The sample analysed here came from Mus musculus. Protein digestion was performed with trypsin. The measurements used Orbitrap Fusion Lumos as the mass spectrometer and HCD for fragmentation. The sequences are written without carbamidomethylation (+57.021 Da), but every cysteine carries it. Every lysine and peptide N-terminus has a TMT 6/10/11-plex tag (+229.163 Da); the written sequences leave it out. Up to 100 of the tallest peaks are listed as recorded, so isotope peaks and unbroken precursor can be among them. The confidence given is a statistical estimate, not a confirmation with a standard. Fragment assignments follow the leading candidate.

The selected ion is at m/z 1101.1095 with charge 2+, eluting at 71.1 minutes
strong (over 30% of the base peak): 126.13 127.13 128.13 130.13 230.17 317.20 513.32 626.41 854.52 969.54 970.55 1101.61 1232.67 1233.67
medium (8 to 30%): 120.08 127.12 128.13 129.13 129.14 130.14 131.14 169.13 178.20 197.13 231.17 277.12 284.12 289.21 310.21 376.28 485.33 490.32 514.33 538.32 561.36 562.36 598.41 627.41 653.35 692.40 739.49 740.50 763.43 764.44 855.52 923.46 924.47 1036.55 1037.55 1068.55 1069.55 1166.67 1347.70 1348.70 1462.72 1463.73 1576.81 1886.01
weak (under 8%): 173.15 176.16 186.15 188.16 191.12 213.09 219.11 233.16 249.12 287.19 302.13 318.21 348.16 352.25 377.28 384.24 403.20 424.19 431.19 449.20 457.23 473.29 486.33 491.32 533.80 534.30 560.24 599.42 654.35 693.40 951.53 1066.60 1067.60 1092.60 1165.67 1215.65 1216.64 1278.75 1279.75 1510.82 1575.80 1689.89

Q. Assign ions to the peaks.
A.
y(1) +K 376.28
y(2) +N 490.32
y(3) +A 561.36
y(4) +M 692.40
y(5) +A 763.43
y(6) +C 923.46
y(7) +L 1036.55
y(9) +PV 1232.67
y(10) +D 1347.70
y(11) +D 1462.72
y(12) +L 1575.80
b(1) +S 317.20
b(3) +PV 513.32
b(4) +L 626.41
b(5) +L 739.49
b(6) +D 854.52
b(7) +D 969.54
b(8) +P 1066.60
b(9) +V 1165.67
b(10) +L 1278.75
y(2)-NH3 473.29
y(9)-NH3 1215.65
b(7)-H2O 951.53
a(1) 289.21
a(3) 485.33
a(4) 598.41
prec-NH3 2+ 1092.60
int(PV-CO) 169.13
int(PV) 197.13
int(DP) 213.09
int(PVL) 310.21
int(LLDD) 457.23
int(PVLLD) 538.32
int(PVLLDD) 653.35
cleaved tag 230.17
tag reporter 126.13
tag reporter 127.12
tag reporter 127.13
tag reporter 128.13
tag reporter 128.13
tag reporter 129.13
tag reporter 129.14
tag reporter 130.13
tag reporter 130.14
tag reporter 131.14
cleaved tag 13C 231.17
b(1) 13C 318.21
y(1) 13C 377.28
a(3) 13C 486.33
y(2) 13C 491.32
b(3) 13C 514.33
y(3) 13C 562.36
a(4) 13C 599.42
b(4) 13C 627.41
int(PVLLDD) 13C 654.35
y(4) 13C 693.40
b(5) 13C 740.50
y(5) 13C 764.44
b(6) 13C 855.52
y(6) 13C 924.47
b(7) 13C 970.55
y(7) 13C 1037.55
b(8) 13C 1067.60
b(9) 13C 1166.67
y(9)-NH3 13C 1216.64
y(9) 13C 1233.67
b(10) 13C 1279.75
y(10) 13C 1348.70
y(11) 13C 1463.73

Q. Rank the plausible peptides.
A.
1. SPVLLDDPVLCAMANK (99%)

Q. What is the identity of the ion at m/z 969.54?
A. m/z 969.54, ion b(7), the first 7 residues (SPVLLDD), charge 1+.